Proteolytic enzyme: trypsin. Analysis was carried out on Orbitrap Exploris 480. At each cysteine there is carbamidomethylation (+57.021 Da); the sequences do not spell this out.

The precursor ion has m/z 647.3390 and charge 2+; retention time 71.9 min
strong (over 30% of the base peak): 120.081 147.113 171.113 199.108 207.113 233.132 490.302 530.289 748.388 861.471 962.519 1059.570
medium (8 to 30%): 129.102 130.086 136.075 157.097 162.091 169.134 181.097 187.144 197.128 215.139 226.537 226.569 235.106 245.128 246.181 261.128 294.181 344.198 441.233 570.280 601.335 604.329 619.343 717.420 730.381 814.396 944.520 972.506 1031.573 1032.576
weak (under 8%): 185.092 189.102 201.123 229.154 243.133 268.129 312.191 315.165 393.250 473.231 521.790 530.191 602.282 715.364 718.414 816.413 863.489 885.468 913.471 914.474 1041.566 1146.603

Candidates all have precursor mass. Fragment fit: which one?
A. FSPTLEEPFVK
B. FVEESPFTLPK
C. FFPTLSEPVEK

Answer: A
b and y ions matched to peaks: 12 for A, 2 for B and 2 for C.

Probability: 99%
Fragment ions: 120.081 = Imm-F, 129.102 = y1-H2O+, 130.086 = y1-NH3+, 147.113 = y1+, 157.097 = int SP-CO, 171.113 = int PT-CO, 181.097 = int PT-H2O, 185.092 = int SP, 187.144 = int TL-CO, 197.128 = int TL-H2O, 199.108 = int PT, 207.113 = a2+, 215.139 = int TL, 229.154 = y2-NH3+, 235.106 = b2+, 243.133 = int LE, 245.128 = int PF, 246.181 = y2+, 294.181 = int PTL-H2O, 312.191 = int PTL, 344.198 = int PFV, 393.250 = y3+, 441.233 = int PTLE, 490.302 = y4+, 530.289 = y9++, 570.280 = int PTLEE, 601.335 = y5-H2O+, 619.343 = y5+, 730.381 = y6-H2O+, 748.388 = y6+, 861.471 = y7+, 962.519 = y8+, 1041.566 = y9-H2O+, 1059.570 = y9+, 1146.603 = y10+